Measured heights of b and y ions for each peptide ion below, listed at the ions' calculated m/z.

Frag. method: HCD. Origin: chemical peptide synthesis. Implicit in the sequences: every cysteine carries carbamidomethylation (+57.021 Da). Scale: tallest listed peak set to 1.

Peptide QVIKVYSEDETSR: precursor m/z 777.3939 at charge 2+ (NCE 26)
(175.119,0.04) "y(1)" | (228.134,0.32) "b(2)" | (341.218,0.20) "b(3)" | (363.199,0.04) "y(3)" | (469.313,0.08) "b(4)" | (492.241,0.11) "y(4)" | (568.382,0.15) "b(5)" | (607.288,0.29) "y(10)^2+" | (663.830,0.47) "y(11)^2+" | (713.365,0.12) "y(12)^2+" |
(731.445,0.04) "b(6)" | (736.311,0.09) "y(6)" | (823.343,0.31) "y(7)" | (986.406,1.00) "y(8)" | (1085.475,0.69) "y(9)" | (1213.570,0.36) "y(10)" | (1326.654,0.24) "y(11)"

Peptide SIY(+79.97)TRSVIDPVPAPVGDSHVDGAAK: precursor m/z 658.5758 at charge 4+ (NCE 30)
(147.113,0.06) "y(1)" | (201.123,0.09) "b(2)" | (218.150,0.03) "y(2)" | (262.136,0.02) "y(8)^3+" | (346.208,0.08) "y(4)" | (384.860,0.05) "y(12)^3+" | (392.701,0.03) "y(8)^2+" | (394.671,0.02) "b(6)^2+" | (440.890,0.08) "y(14)^3+" | (444.153,0.03) "b(3)" |
(444.205,0.03) "b(7)^2+" | (461.235,0.06) "y(5)" | (478.725,0.05) "y(10)^2+" | (528.259,0.06) "y(11)^2+" | (558.260,0.18) "b(9)^2+" | (560.304,0.04) "y(6)" | (576.786,1.00) "y(12)^2+" | (606.787,0.11) "b(10)^2+" | (612.304,0.16) "y(13)^2+" | (656.321,0.02) "b(11)^2+" |
(660.831,0.46) "y(14)^2+" | (697.363,0.03) "y(7)" | (710.365,0.02) "y(15)^2+" | (784.395,0.08) "y(8)" | (788.334,0.03) "b(6)" | (887.402,0.06) "b(7)" | (899.422,0.03) "y(9)" | (956.443,0.23) "y(10)" | (1000.486,0.09) "b(8)" | (1055.512,0.07) "y(11)" |
(1115.513,0.36) "b(9)" | (1152.564,0.13) "y(12)" | (1311.634,0.05) "b(11)" | (1320.654,0.04) "y(14)"

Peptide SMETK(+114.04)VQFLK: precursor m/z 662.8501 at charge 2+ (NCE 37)
(147.113,0.97) "y(1)" | (219.080,0.96) "b(2)" | (260.197,0.62) "y(2)" | (348.122,0.23) "b(3)" | (407.265,0.71) "y(3)" | (449.170,0.11) "b(4)" | (489.293,0.10) "y(7)^2+" | (535.324,0.79) "y(4)" | (634.392,1.00) "y(5)" | (691.308,0.05) "b(5)" |
(876.530,0.45) "y(6)" | (977.578,0.66) "y(7)" | (1106.620,0.62) "y(8)"